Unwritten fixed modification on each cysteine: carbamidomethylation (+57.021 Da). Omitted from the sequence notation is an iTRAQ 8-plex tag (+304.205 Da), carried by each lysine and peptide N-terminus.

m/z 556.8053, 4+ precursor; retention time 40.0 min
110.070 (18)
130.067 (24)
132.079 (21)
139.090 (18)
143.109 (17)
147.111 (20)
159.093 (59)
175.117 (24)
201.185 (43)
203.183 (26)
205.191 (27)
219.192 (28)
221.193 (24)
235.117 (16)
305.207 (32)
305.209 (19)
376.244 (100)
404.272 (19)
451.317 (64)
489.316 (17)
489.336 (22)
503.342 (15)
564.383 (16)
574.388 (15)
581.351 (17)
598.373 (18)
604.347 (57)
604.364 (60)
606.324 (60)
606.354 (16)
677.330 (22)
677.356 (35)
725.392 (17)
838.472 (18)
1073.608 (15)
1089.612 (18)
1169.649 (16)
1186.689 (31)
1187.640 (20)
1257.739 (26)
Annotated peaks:
175.12,y1 +R
598.37,y5
1089.61,y9
1186.69,y10 +P
376.24,b1 +A
489.34,b2 +L
604.36,b3 +D
838.47,b5 +FS
581.35,y5-NH3
1169.65,y10-NH3
Rank 1: ALDFSEAPSFTRPLVNR, probability 0.99
Modified residues: only the fixed ones
Calculated monoisotopic mass: 2223.1955 Da
Mass error: -1.5 ppm
Cleavages seen: 8 of 16
Protein: Myosin binding protein C3 (MYBPC3, A0ABI7YZK1)
Residues: 1173-1189
Measured neutral mass: 2223.192 Da
Order taken from the database: F4-S5, E6-A7, S9-R12, P13-N16

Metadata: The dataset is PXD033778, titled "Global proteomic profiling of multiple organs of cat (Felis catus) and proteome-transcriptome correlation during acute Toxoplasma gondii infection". This sample is of Felis catus origin. Sample conditions: time: 7 days post-infection. The peptides come from proteins digested with trypsin. Instrument: TripleTOF 5600.